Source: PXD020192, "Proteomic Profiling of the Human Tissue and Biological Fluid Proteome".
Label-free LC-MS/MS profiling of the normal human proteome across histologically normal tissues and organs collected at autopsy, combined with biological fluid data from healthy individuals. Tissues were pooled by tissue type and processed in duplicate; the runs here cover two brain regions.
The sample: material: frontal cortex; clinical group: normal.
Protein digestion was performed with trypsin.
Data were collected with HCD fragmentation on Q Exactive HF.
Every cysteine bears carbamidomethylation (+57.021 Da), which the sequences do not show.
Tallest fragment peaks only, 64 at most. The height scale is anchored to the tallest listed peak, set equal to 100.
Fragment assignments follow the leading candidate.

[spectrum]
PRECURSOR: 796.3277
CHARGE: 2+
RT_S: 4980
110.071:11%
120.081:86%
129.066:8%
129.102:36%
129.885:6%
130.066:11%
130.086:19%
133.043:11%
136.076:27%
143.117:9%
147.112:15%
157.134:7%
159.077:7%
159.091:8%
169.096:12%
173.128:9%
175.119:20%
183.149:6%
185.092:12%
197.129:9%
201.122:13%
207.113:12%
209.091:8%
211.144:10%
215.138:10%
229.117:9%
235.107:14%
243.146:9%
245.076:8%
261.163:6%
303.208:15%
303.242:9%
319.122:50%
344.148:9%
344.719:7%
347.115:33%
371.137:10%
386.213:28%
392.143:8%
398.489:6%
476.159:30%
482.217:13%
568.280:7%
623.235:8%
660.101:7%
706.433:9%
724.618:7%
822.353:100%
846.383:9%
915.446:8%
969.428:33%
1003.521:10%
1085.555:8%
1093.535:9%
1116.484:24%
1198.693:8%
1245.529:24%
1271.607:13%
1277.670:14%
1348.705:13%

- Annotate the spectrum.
  120.081: F immonium
129.066: internal AG
133.043: a1
159.091: W immonium
169.096: internal PA
175.119: y1
319.122: a2
347.115: b2
476.159: b3
482.217: y3
623.235: b4
822.353: y7
969.428: y8
1116.484: y9
1245.529: y10

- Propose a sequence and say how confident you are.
  CWEFFPAGDCFR
How sure: 0.99
Alternative assignments: none in contention

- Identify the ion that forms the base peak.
  The ion y7 gives the peak at m/z 822.353; it corresponds to the last 7 residues (PAGDCFR), charge 1+.

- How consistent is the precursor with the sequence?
  theoretical_mz=796.3265; error=+1.5 ppm.

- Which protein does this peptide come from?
  Ryanodine receptor 2 (RYR2, Q92736), residues 4948 to 4959.